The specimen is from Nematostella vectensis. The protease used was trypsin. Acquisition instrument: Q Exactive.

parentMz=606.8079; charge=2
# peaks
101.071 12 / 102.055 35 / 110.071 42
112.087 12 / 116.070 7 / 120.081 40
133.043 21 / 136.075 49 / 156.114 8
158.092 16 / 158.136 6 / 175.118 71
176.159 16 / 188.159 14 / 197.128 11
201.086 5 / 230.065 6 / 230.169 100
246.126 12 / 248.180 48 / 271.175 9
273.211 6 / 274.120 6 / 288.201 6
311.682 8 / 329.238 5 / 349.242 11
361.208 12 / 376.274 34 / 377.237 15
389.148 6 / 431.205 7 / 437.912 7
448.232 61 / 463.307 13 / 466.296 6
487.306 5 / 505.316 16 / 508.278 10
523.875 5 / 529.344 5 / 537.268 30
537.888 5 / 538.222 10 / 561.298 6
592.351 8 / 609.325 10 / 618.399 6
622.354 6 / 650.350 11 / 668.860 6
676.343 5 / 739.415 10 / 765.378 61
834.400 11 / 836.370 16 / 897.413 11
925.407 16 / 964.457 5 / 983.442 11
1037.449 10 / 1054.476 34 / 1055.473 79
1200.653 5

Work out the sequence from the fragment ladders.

The precursor at m/z 606.8079 with charge 2+ has a neutral mass of 1211.601 Da.

y ladder, starting at 19.018 for water plus a proton, read from the C-terminus:
y1 175.118: +156.100 = R
y2 288.201: +113.083 = L/I
y3 448.232: +160.031 = C(+57.02)
y5 676.343: +228.111 = possibly D + L/I, or E + V, or M + P (order not shown)
y6 836.370: +160.027 = C(+57.02)
Between the last y ion and the whole peptide (MH+): 376.24 = F with the terminal +229.16

b series, reading in from the N-terminus, initial value a proton (1.007):
b1 377.237: +376.230 = F with the terminal +229.16
b2 537.268: +160.031 = C(+57.02)
b3 650.350: +113.082 = L/I
b4 765.378: +115.028 = D
b5 925.407: +160.029 = C(+57.02)
Remaining mass between the last b ion and MH+ - H2O: 269.19 = possibly L/I + R (order not shown)

(tmt)-FC(cam)IDC(cam)LR matches; calculated mass 1211.599 Da. Caveat: nothing in these steps tells L from I.

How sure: 99%
Labelled peaks: {"112.087": "imm(R-NH3)", "120.081": "imm(F)", "133.043": "imm(C(cam))", "158.092": "y_1-NH3", "175.118": "y_1", "230.169": "whole tag", "271.175": "y_2-NH3", "288.201": "y_2", "349.242": "a_1", "377.237": "b_1", "389.148": "int C(cam)ID", "431.205": "y_3-NH3", "448.232": "y_3", "537.268": "b_2", "622.354": "a_3", "650.350": "b_3", "676.343": "y_5", "765.378": "b_4", "836.370": "y_6", "897.413": "a_5", "925.407": "b_5"}